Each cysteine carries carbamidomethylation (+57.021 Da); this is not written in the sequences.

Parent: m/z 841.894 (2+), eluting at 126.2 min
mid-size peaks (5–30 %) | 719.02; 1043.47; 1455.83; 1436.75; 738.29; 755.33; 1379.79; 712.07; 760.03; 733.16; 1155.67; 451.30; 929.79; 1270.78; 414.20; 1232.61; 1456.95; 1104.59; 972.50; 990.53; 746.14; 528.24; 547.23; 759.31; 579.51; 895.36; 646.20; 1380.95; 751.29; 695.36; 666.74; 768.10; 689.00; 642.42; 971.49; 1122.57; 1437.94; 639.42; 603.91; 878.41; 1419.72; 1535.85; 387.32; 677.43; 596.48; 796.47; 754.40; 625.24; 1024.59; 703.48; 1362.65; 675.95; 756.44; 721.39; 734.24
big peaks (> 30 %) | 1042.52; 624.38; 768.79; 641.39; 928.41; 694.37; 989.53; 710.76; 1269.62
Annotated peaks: y4 451.30, y5 579.51, y6 694.37, y8 928.41, y9 1042.52, y10 1155.67, y11 1269.62, y12 1455.83, b4 414.20, b5 528.24, b6 641.39, b7 755.33, b9 989.53, b10 1104.59, b11 1232.61, b12 1379.79, b13 1436.75, b14 1535.85, y6-NH3 677.43, y9-H2O 1024.59, b6-NH3 624.38, b9-H2O 971.49, b9-NH3 972.50, b12-NH3 1362.65, b13-NH3 1419.72, b6-NH3 13C 625.24, b6 13C 642.42, y6 13C 695.36, b7 13C 756.44, b9 13C 990.53, y9 13C 1043.47, y11 13C 1270.78, b12 13C 1380.95, b13 13C 1437.94, y12 13C 1456.95
Ranked matches:
1. GAVWNINSFDQFGVE | 0.99
Intensity explained: 66% | Source protein: Glucose-6-phosphate isomerase (pgi1, P78917) | Location: 499-513 | Organism: Schizosaccharomyces pombe

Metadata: Organism(s): Schizosaccharomyces pombe OY26. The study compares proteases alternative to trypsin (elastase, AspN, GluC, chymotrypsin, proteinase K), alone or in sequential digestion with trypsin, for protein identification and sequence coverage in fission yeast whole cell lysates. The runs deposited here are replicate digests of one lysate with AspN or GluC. Sample details: strain: oy26; material: whole cell lysate; extract: in-gel digest with GluC. Proteins were cut into peptides with Glu-C. Precursors were fragmented using CID; instrument: LTQ Orbitrap Elite. MS2 resolution: low (0.5 m/z tolerance).